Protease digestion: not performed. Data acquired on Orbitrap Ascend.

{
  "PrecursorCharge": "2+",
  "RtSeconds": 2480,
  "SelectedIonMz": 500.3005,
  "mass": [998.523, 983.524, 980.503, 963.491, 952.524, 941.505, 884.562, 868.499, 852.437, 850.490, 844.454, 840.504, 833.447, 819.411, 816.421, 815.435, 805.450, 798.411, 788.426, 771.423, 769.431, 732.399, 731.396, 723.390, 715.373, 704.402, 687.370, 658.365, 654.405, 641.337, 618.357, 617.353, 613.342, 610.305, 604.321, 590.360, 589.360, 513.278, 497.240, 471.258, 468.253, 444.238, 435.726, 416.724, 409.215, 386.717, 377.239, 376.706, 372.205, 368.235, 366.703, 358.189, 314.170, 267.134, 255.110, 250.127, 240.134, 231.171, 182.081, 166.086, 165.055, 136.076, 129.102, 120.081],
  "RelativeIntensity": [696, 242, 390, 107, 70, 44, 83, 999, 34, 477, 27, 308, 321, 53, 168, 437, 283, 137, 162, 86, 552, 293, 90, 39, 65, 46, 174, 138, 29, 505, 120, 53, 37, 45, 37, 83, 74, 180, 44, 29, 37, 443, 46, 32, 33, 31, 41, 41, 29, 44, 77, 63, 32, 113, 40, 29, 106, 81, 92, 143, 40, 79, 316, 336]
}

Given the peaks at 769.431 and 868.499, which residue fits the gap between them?
The observed gap, 99.068, agrees with the residue mass of valine (V), 99.068.

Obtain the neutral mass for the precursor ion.
(m/z − 1.00728) × 2 = 998.586 Da.

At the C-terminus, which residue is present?
Leucine or isoleucine, L/I.

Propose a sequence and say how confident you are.
1) DRLGAQKVL: 0.95

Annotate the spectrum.
231.171 is y2, 255.110 is b2-NH3, 376.706 is b7-NH3^2+, 513.278 is b5, 613.342 is a6, 641.337 is b6, 769.431 is b7, 840.504 is a8, 850.490 is b8-H2O, 868.499 is b8, 884.562 is y8

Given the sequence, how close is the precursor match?
m/z calculated: 500.3009. Resulting error: -0.8 ppm.

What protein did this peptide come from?
EF-hand calcium-binding domain-containing protein 4B (CRACR2A, Q9BSW2), residues 165 to 173.

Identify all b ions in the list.
b5, b6, b7 and b8.